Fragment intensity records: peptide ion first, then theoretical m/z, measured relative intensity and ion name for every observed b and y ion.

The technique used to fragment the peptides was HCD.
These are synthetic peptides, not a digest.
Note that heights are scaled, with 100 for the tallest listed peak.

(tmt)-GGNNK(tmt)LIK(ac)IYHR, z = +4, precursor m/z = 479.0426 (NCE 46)
175.119 45 y1
287.192 11 b1
312.178 15 y2
344.213 24 b2
458.256 65 b3
465.282 100 b5²⁺
475.241 25 y3
521.824 30 b6²⁺
572.299 11 b4
578.366 10 b7²⁺
588.325 19 y4
758.431 21 y5
871.515 8 y6

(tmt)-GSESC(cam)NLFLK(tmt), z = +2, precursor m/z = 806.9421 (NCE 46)
287.192 42 b1
374.224 39 b2
376.276 61 y1
489.360 29 y2
503.266 73 b3
590.298 40 b4
636.428 16 y3
749.512 5 y4
750.329 42 b5
863.555 2 y5
864.372 100 b6
977.456 17 b7
1124.524 4 b8

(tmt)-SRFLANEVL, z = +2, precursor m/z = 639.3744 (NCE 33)
132.102 3 y1
231.170 7 y2
367.232 2 b4²⁺
402.750 3 b5²⁺
459.772 7 b6²⁺
473.303 2 b2
524.293 100 b7²⁺
573.827 64 b8²⁺
804.493 2 b5
918.536 3 b6
1047.578 11 b7
1146.647 2 b8